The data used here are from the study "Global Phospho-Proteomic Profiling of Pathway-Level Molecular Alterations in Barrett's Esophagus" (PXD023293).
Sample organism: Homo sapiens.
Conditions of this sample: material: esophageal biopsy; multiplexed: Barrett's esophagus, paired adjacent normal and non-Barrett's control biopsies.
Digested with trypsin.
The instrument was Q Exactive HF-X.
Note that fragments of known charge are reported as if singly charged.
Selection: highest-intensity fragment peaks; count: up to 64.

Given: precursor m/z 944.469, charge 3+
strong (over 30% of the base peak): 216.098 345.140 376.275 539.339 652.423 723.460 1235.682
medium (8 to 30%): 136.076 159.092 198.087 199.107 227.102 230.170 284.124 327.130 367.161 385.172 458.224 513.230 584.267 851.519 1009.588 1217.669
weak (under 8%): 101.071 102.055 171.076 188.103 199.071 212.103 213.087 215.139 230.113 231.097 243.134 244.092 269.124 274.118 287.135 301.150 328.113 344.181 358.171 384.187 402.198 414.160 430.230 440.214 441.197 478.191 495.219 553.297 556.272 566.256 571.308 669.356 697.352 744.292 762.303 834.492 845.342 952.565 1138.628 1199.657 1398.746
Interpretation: NTEILTGSWSDQTYPEGTQAIYK[+229.1629] (0.99)
Modified residues: a TMT 6/10/11-plex tag on K23
Formula: C123[13C]4H192N29[15N]O43
Calculated mass: 2830.3864 Da
Explained intensity: 92%
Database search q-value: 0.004
Source protein: Complement factor H (CFH, P08603)
Position in protein: 29-51
Neutral mass: 2830.385 Da
Order not fixed by the main ion series: N1-T2, T6-T13
Peak assignments:
* 539.34 = y(2)
* 1235.68 = y(9)
* 216.10 = b(2)
* 652.42 = y(3)
* 376.28 = y(1)
* 723.46 = y(4)
* 345.14 = b(3)
* 136.08 = immonium Y
* 230.17 = whole tag
* 458.22 = b(4)
* 227.10 = int(PE)
* 327.13 = b(3)-H2O
* 1009.59 = y(7)
* 1217.67 = y(9)-H2O
* 284.12 = int(PEG)
* 584.27 = int(PEGTQA)
* 851.52 = y(5)
* 199.11 = int(PE-CO)
* 198.09 = b(2)-H2O
* 159.09 = immonium W
* 513.23 = int(PEGTQ)
* 385.17 = int(PEGT)
* 199.07 = b(2)-NH3
* 102.06 = immonium E
* 1138.63 = y(8)
* 952.57 = y(6)
* 1398.75 = y(10)
* 358.17 = int(GTQA)
* 440.21 = b(4)-H2O
* 834.49 = y(5)-NH3
* 101.07 = immonium Q
* 215.14 = int(LT)
* 230.11 = int(QT)
* 188.10 = a(2)
* 212.10 = int(QT-H2O)
* 328.11 = b(3)-NH3
* 287.14 = int(GTQ)
* 269.12 = int(GTQ-H2O)
* 231.10 = int(TE)
* 301.15 = int(TQA)
* 244.09 = int(DQ)
* 571.31 = b(5)
* 243.13 = int(EI)
* 344.18 = int(TEI)
* 274.12 = int(SW)
* 441.20 = b(4)-NH3
* 213.09 = int(TE-H2O)
* 430.23 = a(4)
* 553.30 = b(5)-H2O